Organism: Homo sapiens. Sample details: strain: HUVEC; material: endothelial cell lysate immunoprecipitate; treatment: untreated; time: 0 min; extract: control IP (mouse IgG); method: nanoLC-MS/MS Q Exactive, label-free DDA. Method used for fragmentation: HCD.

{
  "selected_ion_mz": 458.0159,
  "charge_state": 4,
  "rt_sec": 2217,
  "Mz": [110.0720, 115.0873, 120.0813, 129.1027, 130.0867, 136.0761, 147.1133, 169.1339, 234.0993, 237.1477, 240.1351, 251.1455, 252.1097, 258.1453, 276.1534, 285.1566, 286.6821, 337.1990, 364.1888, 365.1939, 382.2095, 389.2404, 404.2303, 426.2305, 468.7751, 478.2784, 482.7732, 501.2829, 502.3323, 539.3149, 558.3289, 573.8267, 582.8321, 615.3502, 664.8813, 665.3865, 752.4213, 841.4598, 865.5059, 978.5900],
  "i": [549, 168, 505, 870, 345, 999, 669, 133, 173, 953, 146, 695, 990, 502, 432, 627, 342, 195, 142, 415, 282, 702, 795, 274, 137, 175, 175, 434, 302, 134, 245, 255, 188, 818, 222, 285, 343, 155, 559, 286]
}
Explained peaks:
136.08,imm. Y
252.11,int. GGH
129.10,y1-H2O
615.35,y11++
404.23,b4
389.24,y3
251.15,b5++
147.11,y1
865.51,y7
110.07,imm. H
120.08,imm. F
258.15,y2-H2O
501.28,b5
276.15,y2
365.19,int. GGHI
130.09,y1-NH3
752.42,y6
978.59,y8
665.39,y5
426.23,b9++
573.83,b12-H2O++
558.33,y9++
664.88,y12++
582.83,b12++
482.77,b10++
364.19,int. LSY
539.31,b11++
Peptide call: FKGAPVGGHILSYLLEK
Assignment confidence: firm
Not ruled out: none in contention
PTMs: none
Calculated monoisotopic mass: 1828.0247 Da
Precursor error: +5.3 ppm
Intensity explained: 77%
Backbone bonds with an ion: 11 of 16
Protein: Unconventional myosin-Ic (MYO1C, O00159)
Protein positions: 208-224
Neutral mass: 1828.034 Da